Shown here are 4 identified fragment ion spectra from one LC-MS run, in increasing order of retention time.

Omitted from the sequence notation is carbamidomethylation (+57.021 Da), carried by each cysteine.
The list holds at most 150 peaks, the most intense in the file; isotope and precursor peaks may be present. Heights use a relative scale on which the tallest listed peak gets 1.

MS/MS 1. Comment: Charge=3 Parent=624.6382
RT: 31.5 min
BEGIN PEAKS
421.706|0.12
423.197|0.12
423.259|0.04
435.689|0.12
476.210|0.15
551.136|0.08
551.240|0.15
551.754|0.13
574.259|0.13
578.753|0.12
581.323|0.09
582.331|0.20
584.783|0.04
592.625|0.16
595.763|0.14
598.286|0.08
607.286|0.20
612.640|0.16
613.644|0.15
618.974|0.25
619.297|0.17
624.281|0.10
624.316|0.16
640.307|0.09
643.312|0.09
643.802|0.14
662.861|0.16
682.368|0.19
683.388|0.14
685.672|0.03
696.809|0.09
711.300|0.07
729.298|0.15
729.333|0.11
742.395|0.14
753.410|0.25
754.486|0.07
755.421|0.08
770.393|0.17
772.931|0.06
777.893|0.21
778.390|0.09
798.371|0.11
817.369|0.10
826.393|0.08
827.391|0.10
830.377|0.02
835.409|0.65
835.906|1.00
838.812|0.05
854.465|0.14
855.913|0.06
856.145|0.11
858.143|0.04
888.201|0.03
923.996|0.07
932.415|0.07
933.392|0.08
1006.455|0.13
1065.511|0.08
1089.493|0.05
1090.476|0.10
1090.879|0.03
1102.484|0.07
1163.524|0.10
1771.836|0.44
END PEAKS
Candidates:
- TTDDDRLNSTATGTYIK: 0.99
Share of listed intensity explained: 40%; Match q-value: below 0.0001
Peak identities: 835.906 y15^2+ isotope | 835.409 y15^2+ | 753.410 y7 | 618.974 precursor-NH3^3+ | 777.893 y14^2+ | 682.368 y6 | 662.861 y12^2+ | 551.240 b10-H2O^2+ | 854.465 y8 | 595.763 b11^2+ | 817.369 b7 | 581.323 y5 | 778.390 y14^2+ isotope | 826.393 y15-H2O^2+ | 1102.484 b10-NH3 | 423.259 y3

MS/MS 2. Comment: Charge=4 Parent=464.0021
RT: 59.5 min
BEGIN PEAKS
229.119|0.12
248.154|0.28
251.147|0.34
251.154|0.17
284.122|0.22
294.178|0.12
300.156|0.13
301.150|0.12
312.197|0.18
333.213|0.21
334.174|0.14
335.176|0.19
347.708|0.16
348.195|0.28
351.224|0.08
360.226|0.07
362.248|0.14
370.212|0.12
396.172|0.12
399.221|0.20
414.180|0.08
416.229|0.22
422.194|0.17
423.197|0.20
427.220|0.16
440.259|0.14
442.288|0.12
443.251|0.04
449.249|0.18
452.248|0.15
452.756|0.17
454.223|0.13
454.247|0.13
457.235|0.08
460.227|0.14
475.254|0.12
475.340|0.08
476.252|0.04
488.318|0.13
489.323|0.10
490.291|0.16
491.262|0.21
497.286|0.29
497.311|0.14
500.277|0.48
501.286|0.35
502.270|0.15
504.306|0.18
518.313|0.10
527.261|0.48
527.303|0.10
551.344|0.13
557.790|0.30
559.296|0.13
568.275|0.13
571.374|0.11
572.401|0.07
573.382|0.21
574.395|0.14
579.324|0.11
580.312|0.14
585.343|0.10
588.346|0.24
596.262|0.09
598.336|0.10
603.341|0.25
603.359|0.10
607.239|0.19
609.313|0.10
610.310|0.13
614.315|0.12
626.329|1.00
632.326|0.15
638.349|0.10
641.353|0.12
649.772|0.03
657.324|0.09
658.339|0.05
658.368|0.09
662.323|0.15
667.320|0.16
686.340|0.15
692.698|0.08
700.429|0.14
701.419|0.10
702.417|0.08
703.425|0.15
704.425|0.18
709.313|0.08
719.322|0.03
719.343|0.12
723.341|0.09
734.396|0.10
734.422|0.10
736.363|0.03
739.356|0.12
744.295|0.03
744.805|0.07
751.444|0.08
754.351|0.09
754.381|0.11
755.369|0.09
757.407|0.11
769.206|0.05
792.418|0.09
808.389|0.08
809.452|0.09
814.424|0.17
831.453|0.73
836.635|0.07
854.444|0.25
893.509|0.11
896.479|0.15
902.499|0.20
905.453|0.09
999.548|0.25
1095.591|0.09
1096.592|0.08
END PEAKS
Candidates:
- VIHFEIDPAEVDKNVK: 0.99
Share of listed intensity explained: 32%; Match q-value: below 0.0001
Peak identities: 626.329 b5 | 831.453 y7 | 500.277 y9^2+ | 527.261 int(IHFE) | 557.790 y10^2+ | 497.286 b4 | 999.548 y9 | 603.341 y5 | 854.444 b7 | 284.122 int(DPA) | 416.229 y7^2+ | 491.262 y9-H2O^2+ | 902.499 y8 | 814.424 y7-NH3 | 300.156 int(AEV) | 488.318 y4 | 370.212 b6^2+ | 585.343 y5-H2O | 598.336 a5 | 414.180 int(HFE) | 360.226 y3

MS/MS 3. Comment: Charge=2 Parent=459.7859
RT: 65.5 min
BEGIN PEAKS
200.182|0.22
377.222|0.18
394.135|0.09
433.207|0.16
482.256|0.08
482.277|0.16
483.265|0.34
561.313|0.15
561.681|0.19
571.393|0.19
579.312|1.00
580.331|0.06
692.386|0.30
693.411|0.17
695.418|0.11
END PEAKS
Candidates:
- ILLPSFTK: 0.90
Share of listed intensity explained: 55%; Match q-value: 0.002
Peak identities: 579.312 y5 | 692.386 y6 | 377.222 y3-H2O | 433.207 int(PSFT) | 561.313 y5-H2O | 482.256 y4

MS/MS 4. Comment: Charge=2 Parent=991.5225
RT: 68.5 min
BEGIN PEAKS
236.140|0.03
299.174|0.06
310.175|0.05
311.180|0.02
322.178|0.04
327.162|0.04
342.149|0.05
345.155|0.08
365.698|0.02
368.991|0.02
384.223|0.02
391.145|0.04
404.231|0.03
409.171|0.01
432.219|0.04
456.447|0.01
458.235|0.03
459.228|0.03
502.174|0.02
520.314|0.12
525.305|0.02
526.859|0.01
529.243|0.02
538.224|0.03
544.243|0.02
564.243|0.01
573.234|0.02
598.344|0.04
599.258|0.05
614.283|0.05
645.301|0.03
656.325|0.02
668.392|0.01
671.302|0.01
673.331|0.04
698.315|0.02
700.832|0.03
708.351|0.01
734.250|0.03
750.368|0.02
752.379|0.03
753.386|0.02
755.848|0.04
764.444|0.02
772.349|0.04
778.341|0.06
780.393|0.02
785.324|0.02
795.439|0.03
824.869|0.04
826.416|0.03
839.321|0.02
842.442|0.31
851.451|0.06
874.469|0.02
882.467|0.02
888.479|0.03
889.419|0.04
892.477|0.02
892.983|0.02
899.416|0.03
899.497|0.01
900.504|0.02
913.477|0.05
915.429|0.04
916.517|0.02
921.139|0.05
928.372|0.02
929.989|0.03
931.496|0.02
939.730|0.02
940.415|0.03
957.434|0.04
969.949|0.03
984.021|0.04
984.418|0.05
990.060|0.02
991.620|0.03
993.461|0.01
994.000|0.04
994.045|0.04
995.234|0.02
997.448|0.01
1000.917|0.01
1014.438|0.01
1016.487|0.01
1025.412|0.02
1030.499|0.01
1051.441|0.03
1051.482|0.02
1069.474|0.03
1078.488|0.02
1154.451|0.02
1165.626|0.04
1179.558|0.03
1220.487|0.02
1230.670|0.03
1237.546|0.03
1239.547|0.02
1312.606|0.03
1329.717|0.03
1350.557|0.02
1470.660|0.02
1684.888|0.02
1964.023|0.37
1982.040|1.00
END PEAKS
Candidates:
- QAVPQEVVTMHIEPLYK: 0.90
Share of listed intensity explained: 38%; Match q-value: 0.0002
Peak identities: 1982.040 precursor | 842.442 y14^2+ | 520.314 y4 | 851.451 b8 | 299.174 b3 | 310.175 y2 | 752.379 b7 | 1230.670 y10 | 1329.717 y11 | 753.386 b7 isotope | 780.393 b14^2+ | 882.467 y7-NH3 | 311.180 y2 isotope | 899.497 y7

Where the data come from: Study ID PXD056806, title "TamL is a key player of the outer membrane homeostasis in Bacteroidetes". Species sampled: Flavobacterium johnsoniae. Conditions of this sample: medium: CYE medium. The peptides result from digestion with trypsin. The instrument was timsTOF Pro.